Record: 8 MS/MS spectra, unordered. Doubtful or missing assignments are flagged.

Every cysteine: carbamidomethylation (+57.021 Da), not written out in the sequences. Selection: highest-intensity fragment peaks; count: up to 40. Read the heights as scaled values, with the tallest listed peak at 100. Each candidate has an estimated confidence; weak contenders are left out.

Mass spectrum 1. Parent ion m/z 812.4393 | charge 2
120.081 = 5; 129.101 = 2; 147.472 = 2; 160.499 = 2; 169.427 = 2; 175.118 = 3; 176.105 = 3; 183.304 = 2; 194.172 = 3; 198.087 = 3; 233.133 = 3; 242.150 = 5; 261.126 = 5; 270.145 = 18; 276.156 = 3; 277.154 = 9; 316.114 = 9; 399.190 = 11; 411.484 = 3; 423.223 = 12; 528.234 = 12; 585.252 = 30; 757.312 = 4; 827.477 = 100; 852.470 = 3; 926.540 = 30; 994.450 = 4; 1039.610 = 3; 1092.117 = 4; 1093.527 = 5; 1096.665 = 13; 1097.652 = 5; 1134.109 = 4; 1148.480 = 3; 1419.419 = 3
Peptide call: unknown
Observed mass: 1622.864 Da

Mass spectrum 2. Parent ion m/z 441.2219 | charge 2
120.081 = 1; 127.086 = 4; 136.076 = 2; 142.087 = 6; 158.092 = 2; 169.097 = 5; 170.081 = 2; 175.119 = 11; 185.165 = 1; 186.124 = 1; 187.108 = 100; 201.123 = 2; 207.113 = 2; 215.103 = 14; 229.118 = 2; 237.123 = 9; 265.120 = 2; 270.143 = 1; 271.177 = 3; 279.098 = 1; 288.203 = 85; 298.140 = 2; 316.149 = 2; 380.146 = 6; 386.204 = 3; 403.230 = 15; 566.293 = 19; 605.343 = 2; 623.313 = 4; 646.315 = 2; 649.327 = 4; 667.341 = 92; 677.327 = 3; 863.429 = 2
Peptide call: DVTYDIR 0.85; alternatively other 0.15
Mods: none; Molecular formula: C38H60N10O14; Calculated monoisotopic mass: 880.4290 Da; Observed mass: 880.429 Da; Order not shown by the fragments: D1-V2
Ion assignments:
| m/z | ion |
|---|---|
| 136.076 | imm. Y |
| 158.092 | y1-NH3 |
| 175.119 | y1 |
| 187.108 | a2 |
| 201.123 | internal VT |
| 215.103 | b2 |
| 229.118 | internal DI |
| 237.123 | internal TY-CO |
| 265.120 | internal TY |
| 271.177 | y2-NH3 |
| 279.098 | internal YD |
| 288.203 | y2 |
| 298.140 | b3-H2O |
| 316.149 | b3 |
| 380.146 | internal TYD |
| 386.204 | y3-NH3 |
| 403.230 | y3 |
| 566.293 | y4 |
| 649.327 | y5-H2O |
| 667.341 | y5 |

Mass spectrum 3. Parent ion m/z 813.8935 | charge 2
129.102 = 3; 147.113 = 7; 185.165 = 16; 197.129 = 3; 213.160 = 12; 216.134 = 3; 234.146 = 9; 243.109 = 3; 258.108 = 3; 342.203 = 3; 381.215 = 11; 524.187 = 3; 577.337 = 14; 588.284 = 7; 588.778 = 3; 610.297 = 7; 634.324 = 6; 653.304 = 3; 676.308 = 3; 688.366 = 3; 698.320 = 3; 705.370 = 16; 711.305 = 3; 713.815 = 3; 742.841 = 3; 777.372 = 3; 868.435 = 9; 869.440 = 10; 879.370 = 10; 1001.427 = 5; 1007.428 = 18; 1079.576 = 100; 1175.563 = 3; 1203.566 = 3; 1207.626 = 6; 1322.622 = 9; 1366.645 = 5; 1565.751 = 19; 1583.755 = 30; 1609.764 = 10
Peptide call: no confident match
Observed mass: 1625.772 Da

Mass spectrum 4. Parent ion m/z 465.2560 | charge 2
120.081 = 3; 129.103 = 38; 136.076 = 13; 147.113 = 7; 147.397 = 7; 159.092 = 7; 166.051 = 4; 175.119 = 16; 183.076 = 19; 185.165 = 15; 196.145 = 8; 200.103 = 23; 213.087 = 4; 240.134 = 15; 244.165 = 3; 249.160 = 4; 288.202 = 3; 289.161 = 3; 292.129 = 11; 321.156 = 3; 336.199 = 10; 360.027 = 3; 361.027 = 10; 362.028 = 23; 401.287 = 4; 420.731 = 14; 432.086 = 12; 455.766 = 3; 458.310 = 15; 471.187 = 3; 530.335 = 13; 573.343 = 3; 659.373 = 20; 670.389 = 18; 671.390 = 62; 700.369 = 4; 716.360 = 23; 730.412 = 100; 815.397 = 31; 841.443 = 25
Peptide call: AQAEELLR 0.95
Mods: none; Molecular formula: C39H68N12O14; Calculated monoisotopic mass: 928.4978 Da; Observed mass: 928.497 Da; Order not shown by the fragments: A1-Q2
Ion assignments:
| m/z | ion |
|---|---|
| 175.119 | y1 |
| 183.076 | b2-NH3 |
| 200.103 | b2 |
| 288.202 | y2 |
| 401.287 | y3 |
| 420.731 | y7-H2O^2 |
| 530.335 | y4 |
| 659.373 | y5 |
| 730.412 | y6 |
| 841.443 | y7-NH3 |

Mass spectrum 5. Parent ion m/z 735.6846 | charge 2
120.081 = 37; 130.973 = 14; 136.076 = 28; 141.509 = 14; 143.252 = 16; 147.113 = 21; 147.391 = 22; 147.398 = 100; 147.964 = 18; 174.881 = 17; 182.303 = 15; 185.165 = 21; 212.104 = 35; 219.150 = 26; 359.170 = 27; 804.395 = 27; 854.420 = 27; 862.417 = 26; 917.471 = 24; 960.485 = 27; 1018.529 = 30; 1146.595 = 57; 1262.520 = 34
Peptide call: unknown
Observed mass: 1469.355 Da

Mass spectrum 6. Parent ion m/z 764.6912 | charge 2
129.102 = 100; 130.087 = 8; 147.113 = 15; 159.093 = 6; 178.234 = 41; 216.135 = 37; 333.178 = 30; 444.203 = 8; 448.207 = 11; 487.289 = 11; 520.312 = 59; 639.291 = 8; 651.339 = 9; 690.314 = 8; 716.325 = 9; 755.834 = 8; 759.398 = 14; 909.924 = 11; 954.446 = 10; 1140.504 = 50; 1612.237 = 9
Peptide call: no peptide assigned
Observed mass: 1527.368 Da

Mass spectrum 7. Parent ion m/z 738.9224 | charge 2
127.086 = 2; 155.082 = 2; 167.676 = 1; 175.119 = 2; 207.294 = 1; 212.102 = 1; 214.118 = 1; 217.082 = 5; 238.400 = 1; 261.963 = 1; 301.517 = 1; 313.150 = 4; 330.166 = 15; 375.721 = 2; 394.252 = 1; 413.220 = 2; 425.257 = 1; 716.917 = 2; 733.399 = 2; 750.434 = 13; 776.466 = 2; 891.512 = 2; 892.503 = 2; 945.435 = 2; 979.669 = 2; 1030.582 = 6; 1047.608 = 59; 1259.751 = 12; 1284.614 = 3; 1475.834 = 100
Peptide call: no peptide assigned
Observed mass: 1475.830 Da

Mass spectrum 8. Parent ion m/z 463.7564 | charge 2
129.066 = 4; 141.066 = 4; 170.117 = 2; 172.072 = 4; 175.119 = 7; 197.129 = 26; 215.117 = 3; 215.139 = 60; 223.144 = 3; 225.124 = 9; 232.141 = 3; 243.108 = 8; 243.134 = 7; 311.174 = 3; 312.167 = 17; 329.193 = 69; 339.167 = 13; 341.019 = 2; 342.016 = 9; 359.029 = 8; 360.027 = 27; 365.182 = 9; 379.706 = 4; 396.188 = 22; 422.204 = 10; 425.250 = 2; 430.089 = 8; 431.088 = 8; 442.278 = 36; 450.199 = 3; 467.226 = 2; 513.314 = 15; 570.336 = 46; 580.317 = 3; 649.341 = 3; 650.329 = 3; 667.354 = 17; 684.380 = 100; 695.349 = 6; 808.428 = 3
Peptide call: EINGALPGR 0.99
Mods: none; Molecular formula: C39H67N13O13; Calculated monoisotopic mass: 925.4981 Da; Observed mass: 925.498 Da; Order not shown by the fragments: E1-I2
Ion assignments:
| m/z | ion |
|---|---|
| 129.066 | internal GA |
| 172.072 | internal NG |
| 175.119 | y1 |
| 215.117 | y2-NH3 |
| 215.139 | a2 |
| 225.124 | b2-H2O |
| 232.141 | y2 |
| 243.108 | internal NGA |
| 243.134 | b2 |
| 312.167 | y3-NH3 |
| 329.193 | y3 |
| 339.167 | b3-H2O |
| 396.188 | b4-H2O |
| 425.250 | y4-NH3 |
| 442.278 | y4 |
| 467.226 | b5-H2O |
| 513.314 | y5 |
| 570.336 | y6 |
| 667.354 | y7-NH3 |
| 684.380 | y7 |

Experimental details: The study's record names Spodoptera frugiperda and Trichoplusia ni. Protein cleavage by trypsin. These are deconvoluted peaks, so an ion of higher charge, the precursor included, can appear at its 1+ m/z.